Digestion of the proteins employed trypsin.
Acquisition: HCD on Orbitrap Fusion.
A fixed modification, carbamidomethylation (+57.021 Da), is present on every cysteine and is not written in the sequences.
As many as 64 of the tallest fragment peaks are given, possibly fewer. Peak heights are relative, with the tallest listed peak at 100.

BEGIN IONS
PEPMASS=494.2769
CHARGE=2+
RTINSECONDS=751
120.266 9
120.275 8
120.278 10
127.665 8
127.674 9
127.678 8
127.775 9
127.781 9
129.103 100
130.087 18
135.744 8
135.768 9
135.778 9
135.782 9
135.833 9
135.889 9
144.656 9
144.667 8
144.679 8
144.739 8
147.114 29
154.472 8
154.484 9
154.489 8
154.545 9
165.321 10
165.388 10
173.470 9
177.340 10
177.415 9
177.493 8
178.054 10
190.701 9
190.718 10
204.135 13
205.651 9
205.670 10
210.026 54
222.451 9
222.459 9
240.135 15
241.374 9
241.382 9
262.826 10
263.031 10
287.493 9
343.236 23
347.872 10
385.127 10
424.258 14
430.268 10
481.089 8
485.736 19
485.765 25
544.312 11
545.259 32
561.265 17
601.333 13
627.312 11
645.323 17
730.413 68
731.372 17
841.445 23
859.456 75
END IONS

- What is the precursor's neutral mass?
  Result 986.539 Da; calc: (m/z − 1.00728) × 2.

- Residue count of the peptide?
  9 residues long.

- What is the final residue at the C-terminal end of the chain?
  K, that is, lysine.

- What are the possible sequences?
  1. KESVNSPVK (very high, 99%)

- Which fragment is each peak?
  - y1+, 147.114
- y3+, 343.236
- y4+, 430.268
- y5+, 544.312
- y7+, 730.413
- y8+, 859.456
- b6+, 645.323
- b8+, 841.445
- y1-H2O+, 129.103
- y1-NH3+, 130.087
- b2-H2O+, 240.135
- b6-H2O+, 627.312
- precursor-NH3++, 485.765

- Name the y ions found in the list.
  y1, y3, y4, y5, y7 and y8.